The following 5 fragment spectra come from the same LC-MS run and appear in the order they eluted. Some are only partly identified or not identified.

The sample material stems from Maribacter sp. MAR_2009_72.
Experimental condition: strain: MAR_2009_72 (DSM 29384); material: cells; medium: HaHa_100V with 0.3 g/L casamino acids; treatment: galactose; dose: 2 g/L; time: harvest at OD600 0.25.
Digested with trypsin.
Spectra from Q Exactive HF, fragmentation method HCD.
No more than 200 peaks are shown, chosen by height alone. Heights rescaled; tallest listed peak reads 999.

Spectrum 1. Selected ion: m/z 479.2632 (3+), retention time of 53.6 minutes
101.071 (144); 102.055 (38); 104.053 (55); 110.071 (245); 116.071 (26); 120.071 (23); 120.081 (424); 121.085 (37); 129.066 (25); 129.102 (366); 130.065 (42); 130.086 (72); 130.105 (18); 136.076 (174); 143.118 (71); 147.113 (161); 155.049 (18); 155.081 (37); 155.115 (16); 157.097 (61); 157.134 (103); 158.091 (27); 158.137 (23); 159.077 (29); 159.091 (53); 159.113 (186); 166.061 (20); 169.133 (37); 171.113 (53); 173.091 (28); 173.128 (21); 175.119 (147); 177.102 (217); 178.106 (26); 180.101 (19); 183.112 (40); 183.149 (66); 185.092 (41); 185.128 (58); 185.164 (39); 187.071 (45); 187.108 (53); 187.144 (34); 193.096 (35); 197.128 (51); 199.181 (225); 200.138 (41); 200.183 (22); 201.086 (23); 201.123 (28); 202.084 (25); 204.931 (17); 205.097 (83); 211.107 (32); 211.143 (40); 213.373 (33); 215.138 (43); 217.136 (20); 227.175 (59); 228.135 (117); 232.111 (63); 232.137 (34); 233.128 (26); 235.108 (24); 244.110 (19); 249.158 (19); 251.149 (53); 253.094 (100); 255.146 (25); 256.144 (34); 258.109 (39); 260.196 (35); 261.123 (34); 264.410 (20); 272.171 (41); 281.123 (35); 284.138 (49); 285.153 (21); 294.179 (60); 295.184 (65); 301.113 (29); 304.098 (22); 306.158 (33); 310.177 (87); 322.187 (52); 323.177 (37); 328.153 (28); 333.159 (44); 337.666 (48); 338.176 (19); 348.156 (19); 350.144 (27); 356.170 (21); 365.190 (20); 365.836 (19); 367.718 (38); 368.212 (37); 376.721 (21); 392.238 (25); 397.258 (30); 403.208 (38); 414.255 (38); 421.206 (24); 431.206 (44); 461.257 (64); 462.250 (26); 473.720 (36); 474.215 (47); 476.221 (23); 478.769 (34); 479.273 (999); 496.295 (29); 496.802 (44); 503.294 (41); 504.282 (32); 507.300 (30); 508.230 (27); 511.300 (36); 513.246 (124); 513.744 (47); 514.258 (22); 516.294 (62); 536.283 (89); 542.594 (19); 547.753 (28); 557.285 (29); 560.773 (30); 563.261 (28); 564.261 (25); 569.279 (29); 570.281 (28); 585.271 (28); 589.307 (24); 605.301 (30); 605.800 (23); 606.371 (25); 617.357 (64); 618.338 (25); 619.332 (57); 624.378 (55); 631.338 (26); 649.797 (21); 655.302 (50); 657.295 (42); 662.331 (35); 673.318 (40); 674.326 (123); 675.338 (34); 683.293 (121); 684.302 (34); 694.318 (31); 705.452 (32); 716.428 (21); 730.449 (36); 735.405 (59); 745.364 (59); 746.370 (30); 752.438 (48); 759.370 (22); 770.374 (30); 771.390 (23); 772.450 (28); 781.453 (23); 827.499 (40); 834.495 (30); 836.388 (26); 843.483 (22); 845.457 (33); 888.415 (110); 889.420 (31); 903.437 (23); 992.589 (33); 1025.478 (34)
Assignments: -
Rank 1: unassigned

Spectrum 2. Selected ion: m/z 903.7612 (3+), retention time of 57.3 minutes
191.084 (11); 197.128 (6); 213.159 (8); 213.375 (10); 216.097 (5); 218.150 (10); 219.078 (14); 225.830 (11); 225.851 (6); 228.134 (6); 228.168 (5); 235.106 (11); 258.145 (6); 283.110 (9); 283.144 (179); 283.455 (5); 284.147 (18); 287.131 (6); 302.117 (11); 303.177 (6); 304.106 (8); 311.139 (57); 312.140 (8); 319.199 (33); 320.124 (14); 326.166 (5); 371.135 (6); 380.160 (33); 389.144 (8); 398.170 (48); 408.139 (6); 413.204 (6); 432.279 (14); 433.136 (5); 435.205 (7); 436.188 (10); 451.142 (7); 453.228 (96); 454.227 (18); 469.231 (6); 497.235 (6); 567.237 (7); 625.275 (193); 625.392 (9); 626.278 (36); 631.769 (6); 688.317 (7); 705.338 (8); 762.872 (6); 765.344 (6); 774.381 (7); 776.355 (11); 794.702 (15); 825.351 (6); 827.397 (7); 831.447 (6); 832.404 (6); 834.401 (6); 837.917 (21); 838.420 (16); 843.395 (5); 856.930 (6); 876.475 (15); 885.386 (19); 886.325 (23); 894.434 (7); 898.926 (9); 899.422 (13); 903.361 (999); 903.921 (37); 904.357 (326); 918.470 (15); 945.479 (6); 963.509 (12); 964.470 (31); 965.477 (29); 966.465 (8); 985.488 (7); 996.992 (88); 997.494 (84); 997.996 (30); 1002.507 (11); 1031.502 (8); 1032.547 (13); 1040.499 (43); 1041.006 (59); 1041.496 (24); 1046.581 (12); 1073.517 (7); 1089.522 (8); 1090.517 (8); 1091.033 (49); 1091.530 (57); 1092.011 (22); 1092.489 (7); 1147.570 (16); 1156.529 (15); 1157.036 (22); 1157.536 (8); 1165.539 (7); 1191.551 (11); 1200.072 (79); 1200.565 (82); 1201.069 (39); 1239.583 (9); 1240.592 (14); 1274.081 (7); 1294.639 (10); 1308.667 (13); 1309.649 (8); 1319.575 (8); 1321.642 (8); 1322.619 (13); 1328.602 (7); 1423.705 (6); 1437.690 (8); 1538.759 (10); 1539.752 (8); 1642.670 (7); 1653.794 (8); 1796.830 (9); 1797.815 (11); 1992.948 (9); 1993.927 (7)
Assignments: int(SM-CO) at 191.084 | int(PV) at 197.128 | int(SGA) at 216.097 | y2+ at 218.150 | int(SM) at 219.078 | int(FS) at 235.106 | a2+ at 283.144 | a2+ isotope at 284.147 | int(SMT-H2O) at 302.117 | b2+ at 311.139 | b2+ isotope at 312.140 | y3+ at 319.199 | int(SMT) at 320.124 | b3-H2O+ at 380.160 | b3+ at 398.170 | int(SPVE) at 413.204 | y4+ at 432.279 | y8+ at 831.447 | y15++ at 834.401 | y16++ at 898.926 | y16++ isotope at 899.422 | y9+ at 918.470 | y18++ at 996.992 | y18++ isotope at 997.494 | y18++ 2nd isotope at 997.996 | y19-H2O++ at 1031.502 | y19++ at 1040.499 | y19++ isotope at 1041.006 | y10+ at 1046.581 | y20++ at 1091.033 | y20++ isotope at 1091.530 | y21++ at 1156.529 | y21++ isotope at 1157.036 | y21++ 2nd isotope at 1157.536 | y22-NH3++ at 1191.551 | y22++ at 1200.072 | y22++ isotope at 1200.565 | y22++ 2nd isotope at 1201.069 | y12+ at 1308.667 | y13+ at 1437.690 | y14+ at 1538.759 | y14+ isotope at 1539.752 | y16+ at 1796.830 | y18+ at 1992.948
Rank 1: YFSMTSPVEETEFDKSGAQE(me)ITAK
ID confidence: fair
Runners-up: YFSMTSPVE(me)ETEFDKSGAQEITAK - speculative
The site of the modification is ambiguous.

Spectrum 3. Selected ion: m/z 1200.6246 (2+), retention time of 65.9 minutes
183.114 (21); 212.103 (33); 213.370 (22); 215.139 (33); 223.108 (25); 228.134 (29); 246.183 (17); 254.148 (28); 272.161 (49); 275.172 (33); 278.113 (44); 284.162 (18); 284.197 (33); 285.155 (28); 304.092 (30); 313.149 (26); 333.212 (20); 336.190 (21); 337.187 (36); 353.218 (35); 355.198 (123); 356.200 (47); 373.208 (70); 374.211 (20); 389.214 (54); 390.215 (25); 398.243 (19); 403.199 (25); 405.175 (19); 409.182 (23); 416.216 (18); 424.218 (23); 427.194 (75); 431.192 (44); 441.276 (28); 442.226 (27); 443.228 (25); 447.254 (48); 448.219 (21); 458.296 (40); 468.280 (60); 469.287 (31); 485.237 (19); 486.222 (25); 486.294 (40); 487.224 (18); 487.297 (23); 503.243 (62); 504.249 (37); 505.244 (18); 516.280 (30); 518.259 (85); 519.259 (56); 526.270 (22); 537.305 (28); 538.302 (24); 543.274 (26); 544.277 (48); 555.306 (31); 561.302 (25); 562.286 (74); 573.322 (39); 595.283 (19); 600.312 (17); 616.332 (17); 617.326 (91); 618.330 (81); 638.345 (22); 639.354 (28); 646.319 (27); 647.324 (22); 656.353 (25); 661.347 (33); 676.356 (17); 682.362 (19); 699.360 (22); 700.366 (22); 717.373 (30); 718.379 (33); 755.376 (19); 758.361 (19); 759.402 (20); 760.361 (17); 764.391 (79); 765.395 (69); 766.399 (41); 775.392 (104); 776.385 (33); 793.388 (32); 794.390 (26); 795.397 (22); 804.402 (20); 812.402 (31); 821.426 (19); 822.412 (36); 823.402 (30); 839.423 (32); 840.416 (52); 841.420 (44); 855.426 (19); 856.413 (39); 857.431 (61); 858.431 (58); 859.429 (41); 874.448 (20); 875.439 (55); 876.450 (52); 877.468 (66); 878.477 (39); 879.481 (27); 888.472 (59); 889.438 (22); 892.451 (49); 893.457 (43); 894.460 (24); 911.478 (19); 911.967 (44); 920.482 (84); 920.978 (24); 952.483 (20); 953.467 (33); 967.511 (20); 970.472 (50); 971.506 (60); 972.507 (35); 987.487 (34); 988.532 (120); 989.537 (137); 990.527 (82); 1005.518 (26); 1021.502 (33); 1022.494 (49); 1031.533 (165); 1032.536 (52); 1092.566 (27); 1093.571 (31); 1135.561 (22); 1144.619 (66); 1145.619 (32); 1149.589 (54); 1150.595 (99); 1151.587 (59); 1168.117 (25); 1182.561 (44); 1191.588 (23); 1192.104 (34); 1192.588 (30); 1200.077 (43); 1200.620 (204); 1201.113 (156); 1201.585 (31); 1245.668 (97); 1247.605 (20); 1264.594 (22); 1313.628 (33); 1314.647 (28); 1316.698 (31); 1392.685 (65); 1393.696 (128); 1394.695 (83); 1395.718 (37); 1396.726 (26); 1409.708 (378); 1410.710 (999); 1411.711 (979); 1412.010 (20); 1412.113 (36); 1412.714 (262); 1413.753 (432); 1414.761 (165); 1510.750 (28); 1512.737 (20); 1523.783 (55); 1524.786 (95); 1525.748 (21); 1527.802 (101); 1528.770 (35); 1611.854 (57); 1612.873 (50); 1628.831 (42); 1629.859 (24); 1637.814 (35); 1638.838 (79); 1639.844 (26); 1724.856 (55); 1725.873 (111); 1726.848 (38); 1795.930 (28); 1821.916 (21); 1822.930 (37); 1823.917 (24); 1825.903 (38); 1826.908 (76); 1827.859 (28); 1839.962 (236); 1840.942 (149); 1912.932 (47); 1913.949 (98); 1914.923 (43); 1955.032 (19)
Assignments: y2+ at 246.183 | b3+ at 284.197 | int(PNT) at 313.149 | y3+ at 333.212 | int(NPNT) at 427.194 | int(LNVD) at 442.226 | b4+ at 447.254 | int(GIYN) at 448.219 | b5-NH3+ at 544.277 | b5+ at 561.302 | y5+ at 562.286 | int(PNTNPA) at 595.283 | y6+ at 661.347 | b7-NH3+ at 755.376 | y7-NH3+ at 758.361 | y14++ at 764.391 | y7+ at 775.392 | b8-H2O+ at 855.426 | b8-NH3+ at 856.413 | y8+ at 888.472 | y17-H2O++ at 911.478 | y17-NH3++ at 911.967 | y17++ at 920.482 | y17++ isotope at 920.978 | b9-NH3+ at 970.472 | b9+ at 987.487 | y9+ at 1031.533 | y9+ isotope at 1032.536 | y21-NH3++ at 1135.561 | y10+ at 1144.619 | y10+ isotope at 1145.619 | precursor++ at 1200.620 | precursor++ isotope at 1201.113 | y11+ at 1245.668 | y12+ at 1316.698 | y13-H2O+ at 1395.718 | y13-H2O+ isotope at 1396.726 | y13+ at 1413.753 | y13+ isotope at 1414.761 | y14-NH3+ at 1510.750 | b14+ at 1512.737 | y14+ at 1527.802 | y15+ at 1628.831 | y16-H2O+ at 1724.856 | y16-NH3+ at 1725.873 | b17-NH3+ at 1821.916 | y17-NH3+ at 1822.930 | y17+ at 1839.962
Rank 1: LGIYNPNTNPATIE(me)LNVDNSVK
ID confidence: good
Modified residues: methylation on E14; Precursor mass error: +0.6 ppm; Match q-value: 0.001

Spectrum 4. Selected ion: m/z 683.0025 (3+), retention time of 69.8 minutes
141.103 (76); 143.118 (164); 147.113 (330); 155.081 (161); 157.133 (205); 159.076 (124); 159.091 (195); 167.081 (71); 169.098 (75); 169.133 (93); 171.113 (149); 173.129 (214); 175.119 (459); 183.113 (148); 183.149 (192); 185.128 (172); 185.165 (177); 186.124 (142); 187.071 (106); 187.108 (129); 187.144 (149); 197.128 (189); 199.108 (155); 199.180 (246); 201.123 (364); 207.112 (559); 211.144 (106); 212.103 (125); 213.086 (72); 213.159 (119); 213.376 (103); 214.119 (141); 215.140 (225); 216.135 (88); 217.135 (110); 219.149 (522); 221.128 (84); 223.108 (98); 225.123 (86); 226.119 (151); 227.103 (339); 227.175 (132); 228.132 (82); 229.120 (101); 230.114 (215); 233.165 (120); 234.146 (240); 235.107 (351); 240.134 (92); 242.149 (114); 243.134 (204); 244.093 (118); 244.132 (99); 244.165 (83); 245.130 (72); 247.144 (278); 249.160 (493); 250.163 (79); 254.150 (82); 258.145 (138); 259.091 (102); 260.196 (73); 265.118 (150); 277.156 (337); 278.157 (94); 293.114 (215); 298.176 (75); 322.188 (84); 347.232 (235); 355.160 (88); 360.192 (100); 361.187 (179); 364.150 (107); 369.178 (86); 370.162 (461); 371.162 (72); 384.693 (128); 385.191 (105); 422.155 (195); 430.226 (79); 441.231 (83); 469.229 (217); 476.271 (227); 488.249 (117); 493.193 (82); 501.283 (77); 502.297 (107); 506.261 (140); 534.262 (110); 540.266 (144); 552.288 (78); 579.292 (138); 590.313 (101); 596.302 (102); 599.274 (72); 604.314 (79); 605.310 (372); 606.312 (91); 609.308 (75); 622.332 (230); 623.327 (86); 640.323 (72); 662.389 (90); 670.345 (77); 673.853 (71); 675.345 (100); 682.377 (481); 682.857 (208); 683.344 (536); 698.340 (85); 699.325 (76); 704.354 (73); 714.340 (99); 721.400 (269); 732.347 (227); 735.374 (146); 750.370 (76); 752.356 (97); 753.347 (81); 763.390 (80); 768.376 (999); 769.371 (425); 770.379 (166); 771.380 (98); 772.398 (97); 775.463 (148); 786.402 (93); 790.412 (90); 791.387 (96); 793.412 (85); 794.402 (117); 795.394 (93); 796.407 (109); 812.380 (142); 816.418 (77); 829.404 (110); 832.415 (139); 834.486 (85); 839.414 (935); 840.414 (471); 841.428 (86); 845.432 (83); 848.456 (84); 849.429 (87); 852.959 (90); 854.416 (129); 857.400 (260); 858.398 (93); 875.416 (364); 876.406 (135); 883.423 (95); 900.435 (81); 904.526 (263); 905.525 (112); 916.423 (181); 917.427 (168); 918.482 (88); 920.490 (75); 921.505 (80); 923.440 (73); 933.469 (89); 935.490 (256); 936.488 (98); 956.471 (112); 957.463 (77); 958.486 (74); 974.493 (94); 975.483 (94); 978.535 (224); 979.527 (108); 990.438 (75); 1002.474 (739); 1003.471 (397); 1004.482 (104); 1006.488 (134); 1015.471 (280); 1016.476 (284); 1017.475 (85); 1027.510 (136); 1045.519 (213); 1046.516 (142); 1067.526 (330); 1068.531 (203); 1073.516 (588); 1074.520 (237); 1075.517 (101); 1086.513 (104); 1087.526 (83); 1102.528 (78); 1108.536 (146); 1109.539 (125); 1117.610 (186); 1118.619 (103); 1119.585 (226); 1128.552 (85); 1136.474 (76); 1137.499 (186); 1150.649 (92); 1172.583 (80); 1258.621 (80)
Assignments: y1+ at 147.113 | y2-H2O+ at 216.135 | y2+ at 234.146 | a2+ at 249.160 | a2+ isotope at 250.163 | b2+ at 277.156 | b2+ isotope at 278.157 | y3+ at 347.232 | int(QPE) at 355.160 | b3-H2O+ at 360.192 | int(AYE) at 364.150 | int(PEE(me)) at 370.162 | int(PEE(me)) isotope at 371.162 | y6++ at 384.693 | y6++ isotope at 385.191 | int(YEE) at 422.155 | int(PEE(me)V) at 469.229 | y4+ at 476.271 | b4-H2O+ at 488.249 | int(AYEE) at 493.193 | b4+ at 506.261 | int(PEE(me)VA) at 540.266 | y5+ at 605.310 | y5+ isotope at 606.312 | b6-H2O+ at 714.340 | y6-H2O+ at 750.370 | y6+ at 768.376 | y7+ at 839.414 | y7+ isotope at 840.414 | b7-H2O+ at 857.400 | b7-H2O+ isotope at 858.398 | b7+ at 875.416 | b8-H2O+ at 956.471 | b8-NH3+ at 957.463 | b8+ at 974.493 | y8+ at 1002.474 | y8+ isotope at 1003.471 | y8+ 2nd isotope at 1004.482 | b9-H2O+ at 1027.510 | b9+ at 1045.519 | b9+ isotope at 1046.516 | y9+ at 1073.516 | y9+ isotope at 1074.520 | y9+ 2nd isotope at 1075.517 | y10+ at 1172.583
Rank 1: LYTQPEE(me)VAYAYEELSK
ID confidence: tentative
Runners-up: LYTQPE(me)EVAYAYEELSK - speculative
The site of the modification is ambiguous.

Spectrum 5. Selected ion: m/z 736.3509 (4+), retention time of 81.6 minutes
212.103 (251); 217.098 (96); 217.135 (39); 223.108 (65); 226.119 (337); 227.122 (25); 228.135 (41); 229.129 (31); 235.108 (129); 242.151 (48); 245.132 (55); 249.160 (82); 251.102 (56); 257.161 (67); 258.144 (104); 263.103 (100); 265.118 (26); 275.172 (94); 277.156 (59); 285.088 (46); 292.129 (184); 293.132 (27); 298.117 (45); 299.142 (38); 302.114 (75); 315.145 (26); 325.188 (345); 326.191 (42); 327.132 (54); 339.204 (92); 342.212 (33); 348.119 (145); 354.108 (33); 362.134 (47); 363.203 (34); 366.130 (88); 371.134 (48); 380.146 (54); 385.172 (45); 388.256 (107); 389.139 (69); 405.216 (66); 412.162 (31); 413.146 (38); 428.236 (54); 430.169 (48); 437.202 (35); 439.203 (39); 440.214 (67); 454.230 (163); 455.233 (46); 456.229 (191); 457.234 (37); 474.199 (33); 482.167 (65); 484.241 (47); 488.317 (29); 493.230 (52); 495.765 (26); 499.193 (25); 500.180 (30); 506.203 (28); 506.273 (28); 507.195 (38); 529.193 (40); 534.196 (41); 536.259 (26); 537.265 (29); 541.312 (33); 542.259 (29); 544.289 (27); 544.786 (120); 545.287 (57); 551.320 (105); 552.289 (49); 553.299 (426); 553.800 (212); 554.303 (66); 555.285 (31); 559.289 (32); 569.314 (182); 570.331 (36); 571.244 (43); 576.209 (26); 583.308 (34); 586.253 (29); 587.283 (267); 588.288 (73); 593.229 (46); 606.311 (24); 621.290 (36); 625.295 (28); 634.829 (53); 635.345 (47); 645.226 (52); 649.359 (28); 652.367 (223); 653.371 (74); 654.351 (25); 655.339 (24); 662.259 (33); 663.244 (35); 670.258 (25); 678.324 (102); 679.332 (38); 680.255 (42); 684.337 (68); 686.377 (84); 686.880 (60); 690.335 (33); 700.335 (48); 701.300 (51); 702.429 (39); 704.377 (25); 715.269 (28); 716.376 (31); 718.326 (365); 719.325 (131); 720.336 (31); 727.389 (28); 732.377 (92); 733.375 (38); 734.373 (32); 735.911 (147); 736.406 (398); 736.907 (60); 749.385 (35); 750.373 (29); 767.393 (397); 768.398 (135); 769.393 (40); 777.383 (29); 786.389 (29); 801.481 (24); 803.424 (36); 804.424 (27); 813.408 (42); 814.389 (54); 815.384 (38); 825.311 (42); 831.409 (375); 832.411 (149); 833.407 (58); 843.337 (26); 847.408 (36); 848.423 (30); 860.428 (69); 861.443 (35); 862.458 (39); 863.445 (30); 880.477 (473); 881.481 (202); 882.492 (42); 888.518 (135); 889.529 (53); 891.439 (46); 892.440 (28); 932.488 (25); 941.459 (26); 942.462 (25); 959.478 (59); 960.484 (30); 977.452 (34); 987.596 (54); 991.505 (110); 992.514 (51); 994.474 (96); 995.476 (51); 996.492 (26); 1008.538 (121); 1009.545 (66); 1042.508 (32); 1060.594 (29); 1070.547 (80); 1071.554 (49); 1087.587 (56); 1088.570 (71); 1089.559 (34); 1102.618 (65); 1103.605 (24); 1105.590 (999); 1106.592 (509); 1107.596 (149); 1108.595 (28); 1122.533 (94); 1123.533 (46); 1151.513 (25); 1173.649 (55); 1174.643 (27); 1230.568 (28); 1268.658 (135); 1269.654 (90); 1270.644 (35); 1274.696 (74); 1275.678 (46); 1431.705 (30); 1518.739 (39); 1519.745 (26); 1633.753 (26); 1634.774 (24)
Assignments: int(PN) at 212.103 | int(LM-CO) at 217.135 | int(SY-CO) at 223.108 | int(PQ) at 226.119 | int(PQ) isotope at 227.122 | int(NL) at 228.135 | a2+ at 235.108 | int(QL) at 242.151 | int(LM) at 245.132 | int(LY-CO) at 249.160 | int(SY) at 251.102 | y2-H2O+ at 257.161 | y2-NH3+ at 258.144 | b2+ at 263.103 | int(TY) at 265.118 | y2+ at 275.172 | int(LY) at 277.156 | int(YQ) at 292.129 | int(YQ) isotope at 293.132 | int(YY-CO) at 299.142 | int(WD) at 302.114 | int(QW) at 315.145 | int(PNL) at 325.188 | int(PNL) isotope at 326.191 | int(YY) at 327.132 | int(PQL) at 339.204 | int(DSY-H2O) at 348.119 | int(DTY-H2O) at 362.134 | int(DSY) at 366.130 | int(DTY) at 380.146 | y3+ at 388.256 | int(LYQ) at 405.216 | int(QWD) at 430.169 | int(DPNL) at 440.214 | int(PQLD) at 454.230 | int(PQLD) isotope at 455.233 | int(PNLM) at 456.229 | int(PNLM) isotope at 457.234 | b4+ at 474.199 | int(LDTY) at 493.230 | y8-H2O++ at 495.765 | int(DSYY) at 529.193 | y9-H2O++ at 544.289 | y9-NH3++ at 544.786 | y9-NH3++ isotope at 545.287 | y4+ at 551.320 | y9++ at 553.299 | y9++ isotope at 553.800 | y9++ 2nd isotope at 554.303 | a5+ at 559.289 | int(PNLML) at 569.314 | b5+ at 587.283 | b5+ isotope at 588.288 | y10++ at 634.829 | y5-NH3+ at 635.345 | y5+ at 652.367 | y5+ isotope at 653.371 | b6-NH3+ at 701.300 | b6+ at 718.326 | b6+ isotope at 719.325 | int(PNLMLY) at 732.377 | int(PNLMLY) isotope at 733.375 | int(PNLMLY) 2nd isotope at 734.373 | y6-H2O+ at 749.385 | y6-NH3+ at 750.373 | y6+ at 767.393 | y6+ isotope at 768.398 | b7-NH3+ at 814.389 | b7+ at 831.409 | b7+ isotope at 832.411 | b7+ 2nd isotope at 833.407 | y7-NH3+ at 863.445 | y7+ at 880.477 | y7+ isotope at 881.481 | y7+ 2nd isotope at 882.492 | b8-NH3+ at 977.452 | y8-NH3+ at 991.505 | y8-NH3+ isotope at 992.514 | b8+ at 994.474 | b8+ isotope at 995.476 | y8+ at 1008.538 | y8+ isotope at 1009.545 | y9-H2O+ at 1087.587 | y9-NH3+ at 1088.570 | y9+ at 1105.590 | y9+ isotope at 1106.592 | y9+ 2nd isotope at 1107.596 | y9+ 3rd isotope at 1108.595 | b9+ at 1122.533 | b9+ isotope at 1123.533 | y10+ at 1268.658 | y10+ isotope at 1269.654 | y11+ at 1431.705 | y12+ at 1518.739 | y12+ isotope at 1519.745
Rank 1: FDPNLMLYQWDSYYPQLDTYLQK with an M+1 precursor
ID confidence: firm
Modified residues: none; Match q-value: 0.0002